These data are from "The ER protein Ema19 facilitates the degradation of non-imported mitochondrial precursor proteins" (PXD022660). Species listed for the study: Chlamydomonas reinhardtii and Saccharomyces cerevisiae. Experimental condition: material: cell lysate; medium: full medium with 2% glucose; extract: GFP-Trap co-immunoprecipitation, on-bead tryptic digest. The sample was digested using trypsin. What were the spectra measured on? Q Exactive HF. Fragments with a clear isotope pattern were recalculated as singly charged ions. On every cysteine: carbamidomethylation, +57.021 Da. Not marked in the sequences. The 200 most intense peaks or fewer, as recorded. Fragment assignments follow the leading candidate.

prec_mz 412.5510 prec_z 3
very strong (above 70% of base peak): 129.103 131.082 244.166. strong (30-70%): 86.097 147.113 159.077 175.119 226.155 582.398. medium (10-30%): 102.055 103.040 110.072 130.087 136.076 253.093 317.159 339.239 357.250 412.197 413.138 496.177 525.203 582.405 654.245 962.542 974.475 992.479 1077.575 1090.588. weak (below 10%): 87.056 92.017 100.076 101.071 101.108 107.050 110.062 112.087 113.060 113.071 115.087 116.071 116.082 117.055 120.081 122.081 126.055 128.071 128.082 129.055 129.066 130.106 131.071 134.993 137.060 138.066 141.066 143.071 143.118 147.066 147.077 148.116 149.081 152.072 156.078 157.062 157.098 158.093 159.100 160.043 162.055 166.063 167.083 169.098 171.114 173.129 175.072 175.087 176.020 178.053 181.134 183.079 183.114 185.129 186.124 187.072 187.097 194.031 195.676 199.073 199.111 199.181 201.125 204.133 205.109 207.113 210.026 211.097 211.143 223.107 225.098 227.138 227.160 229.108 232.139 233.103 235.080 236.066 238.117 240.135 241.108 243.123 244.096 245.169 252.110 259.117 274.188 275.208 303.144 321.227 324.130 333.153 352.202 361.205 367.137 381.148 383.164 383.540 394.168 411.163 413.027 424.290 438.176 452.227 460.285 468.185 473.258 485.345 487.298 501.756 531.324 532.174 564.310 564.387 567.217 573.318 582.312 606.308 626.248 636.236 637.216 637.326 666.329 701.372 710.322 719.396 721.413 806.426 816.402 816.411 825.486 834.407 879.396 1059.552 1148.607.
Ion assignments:
- y1-H2O, 129.103
- a2, 131.082
- y2, 244.166
- y2-H2O, 226.155
- imm(L/I), 86.097
- y1, 147.113
- b2, 159.077
- y5, 582.398
- DH internal, 253.093
- imm(H), 110.072
- b6, 654.245
- y8, 962.542
- y9, 1077.575
- y1-NH3, 130.087
- DHNE internal, 496.177
- y3-H2O, 339.239
- y3, 357.250
- b5, 525.203
- imm(E), 102.055
- b9-H2O, 974.475
- b9, 992.479
- y10, 1148.607
- HN internal, 252.110
- y7, 825.486
- y10 3+, 383.540
- y2 isotope, 245.169
- y9-H2O, 1059.552
- imm(N), 87.056
- y4, 485.345
- y1-H2O isotope, 130.106
- DHN internal, 367.137
- DH-CO internal, 225.098
- b2-H2O, 141.066
- AD internal, 187.072
- imm(K), 101.108
- ADH internal, 324.130
- y2-NH3, 227.138
- ADHN internal, 438.176
- y1 isotope, 148.116
- y2-H2O isotope, 227.160
- LP internal, 211.143
- b6-H2O, 636.236
- b8, 879.396
- y8-NH3 2+, 473.258
- b6-NH3, 637.216
Shortlist: {"SADHNEPKLPK": "almost certain, 99%"}
Modifications: none; Formula: C53H86N16O18; Calculated mass: 1234.6306 Da; Mass error: +0.5 ppm; Share of listed intensity explained: 58%; Backbone bonds with an ion: 10 of 10; Organism: Saccharomyces cerevisiae; Precursor neutral mass: 1234.631 Da; Order taken from the database: none